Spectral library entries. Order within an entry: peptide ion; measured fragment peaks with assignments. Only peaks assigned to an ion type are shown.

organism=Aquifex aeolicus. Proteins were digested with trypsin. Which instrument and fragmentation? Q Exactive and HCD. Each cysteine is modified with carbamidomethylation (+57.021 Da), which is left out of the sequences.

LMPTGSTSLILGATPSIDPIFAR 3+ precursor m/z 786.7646
157.097 6 PS-CO internal
171.112 10 LG internal
175.119 6 y1
185.092 7 PS internal
199.108 8 PT internal
217.136 25 a2
245.131 15 b2
343.200 5 LGAT internal
413.203 10 PSID internal
508.280 29 y9^2+
603.362 71 y5
718.388 13 y6
831.469 8 y7
888.448 8 b9
918.503 17 y8
1001.534 8 b10
1015.556 100 y9
1116.606 13 y10
1226.651 9 y12-H2O
1244.656 13 y12
Match confidence: 99%